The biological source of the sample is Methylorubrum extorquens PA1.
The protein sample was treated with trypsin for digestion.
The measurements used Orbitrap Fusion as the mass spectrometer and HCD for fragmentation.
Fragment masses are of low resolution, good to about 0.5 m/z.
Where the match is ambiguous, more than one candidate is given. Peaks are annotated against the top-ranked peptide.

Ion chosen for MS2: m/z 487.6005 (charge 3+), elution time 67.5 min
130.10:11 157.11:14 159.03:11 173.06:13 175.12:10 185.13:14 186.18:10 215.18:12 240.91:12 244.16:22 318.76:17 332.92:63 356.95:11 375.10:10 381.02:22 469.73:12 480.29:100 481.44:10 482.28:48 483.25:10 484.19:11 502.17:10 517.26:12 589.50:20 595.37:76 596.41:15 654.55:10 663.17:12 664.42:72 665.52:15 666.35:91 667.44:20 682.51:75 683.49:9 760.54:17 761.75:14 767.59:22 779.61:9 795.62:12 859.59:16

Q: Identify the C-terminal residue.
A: The residue is arginine (R).

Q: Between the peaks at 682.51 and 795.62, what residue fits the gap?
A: With a residue mass of 113.08, leucine or isoleucine (L/I) matches the gap of 113.11.

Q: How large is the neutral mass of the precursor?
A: (m/z − 1.00728) × 3 = 1459.780 Da.

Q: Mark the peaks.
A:
157.11 y1-H2O
175.12 y1
480.29 y4
481.44 y4+i
482.28 b4
483.25 b4+i
595.37 b5 or y5
664.42 b6-H2O
665.52 b6-H2O+i
666.35 y6
667.44 y6+i
682.51 b6
683.49 b6+i
795.62 b7

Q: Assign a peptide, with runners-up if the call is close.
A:
- RLPDLSIADFGTR | secure

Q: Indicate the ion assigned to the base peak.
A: m/z 480.29 = y4; the last 4 residues (FGTR), charge 1+.

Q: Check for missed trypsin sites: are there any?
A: Yes: after R1 (1 in all).